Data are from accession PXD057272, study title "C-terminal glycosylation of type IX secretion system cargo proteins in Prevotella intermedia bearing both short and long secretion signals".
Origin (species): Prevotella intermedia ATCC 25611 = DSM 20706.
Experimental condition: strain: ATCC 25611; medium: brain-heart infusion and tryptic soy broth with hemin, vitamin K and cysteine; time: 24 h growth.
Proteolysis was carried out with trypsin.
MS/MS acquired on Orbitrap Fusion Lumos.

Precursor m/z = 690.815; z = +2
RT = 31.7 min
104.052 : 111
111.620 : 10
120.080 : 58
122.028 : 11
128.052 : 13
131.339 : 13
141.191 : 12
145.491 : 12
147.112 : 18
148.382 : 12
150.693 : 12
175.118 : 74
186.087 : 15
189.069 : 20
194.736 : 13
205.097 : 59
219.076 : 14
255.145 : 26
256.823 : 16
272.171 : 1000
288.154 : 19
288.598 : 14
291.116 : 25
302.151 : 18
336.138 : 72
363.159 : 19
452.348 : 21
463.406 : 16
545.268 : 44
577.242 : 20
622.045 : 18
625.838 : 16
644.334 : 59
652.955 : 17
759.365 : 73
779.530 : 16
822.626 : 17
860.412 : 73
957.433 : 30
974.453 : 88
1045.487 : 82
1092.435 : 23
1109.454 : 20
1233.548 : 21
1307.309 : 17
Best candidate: FGMANTDVTGDPR
Confidence in the match: 99%
Mods: none
Calculated monoisotopic mass: 1379.6140 Da
Share of listed intensity explained: 83%
Residues the ladder does not order: T9-D11
Annotation:
- 104.052: immonium M
- 120.080: immonium F
- 175.118: y(1)
- 186.087: internal-AN
- 189.069: internal-GM
- 205.097: b(2)
- 255.145: y(2)-NH3
- 272.171: y(2)
- 336.138: b(3)
- 545.268: y(5)
- 644.334: y(6)
- 759.365: y(7)
- 860.412: y(8)
- 957.433: y(9)-NH3
- 974.453: y(9)
- 1045.487: y(10)
- 1092.435: b(11)-NH3
- 1109.454: b(11)
- 1233.548: y(12)